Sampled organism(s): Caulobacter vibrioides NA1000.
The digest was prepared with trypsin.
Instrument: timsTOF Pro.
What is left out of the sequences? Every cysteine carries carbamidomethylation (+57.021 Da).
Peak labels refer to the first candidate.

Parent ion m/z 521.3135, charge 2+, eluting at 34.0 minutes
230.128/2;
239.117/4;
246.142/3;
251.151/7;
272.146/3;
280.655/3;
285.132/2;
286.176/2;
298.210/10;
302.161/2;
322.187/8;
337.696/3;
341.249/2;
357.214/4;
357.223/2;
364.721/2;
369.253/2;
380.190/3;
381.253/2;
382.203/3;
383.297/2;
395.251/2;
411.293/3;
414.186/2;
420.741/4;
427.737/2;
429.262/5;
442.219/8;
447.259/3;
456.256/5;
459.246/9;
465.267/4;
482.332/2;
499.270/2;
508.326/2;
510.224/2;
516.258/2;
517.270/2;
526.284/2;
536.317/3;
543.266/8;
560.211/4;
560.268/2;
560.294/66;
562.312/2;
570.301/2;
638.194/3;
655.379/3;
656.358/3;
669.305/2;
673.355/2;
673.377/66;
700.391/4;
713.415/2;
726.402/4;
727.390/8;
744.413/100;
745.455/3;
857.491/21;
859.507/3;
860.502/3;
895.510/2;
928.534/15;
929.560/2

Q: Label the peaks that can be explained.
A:
y2	322.19
y3	459.25
y4	560.29
y5	673.38
y6	744.41
y7	857.49
y8	928.53
b3	298.21
b4	369.25
b5	482.33
y3-NH3	442.22
y4-NH3	543.27
y6-H2O	726.40
y6-NH3	727.39
y7-NH3++	420.74
y8-NH3++	456.26
int. HF	285.13
int. AIT	286.18

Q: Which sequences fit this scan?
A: LAIAITHFR
Assignment confidence: very high, 99%

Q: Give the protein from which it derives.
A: tRNA-dihydrouridine synthase (CCNA_01813, A0A0H3CAD3), residues 260 to 268.

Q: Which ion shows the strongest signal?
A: The peak at m/z 744.413 belongs to y6, i.e. the last 6 residues (AITHFR), charge 1+.

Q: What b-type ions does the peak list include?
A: b3, b4 and b5.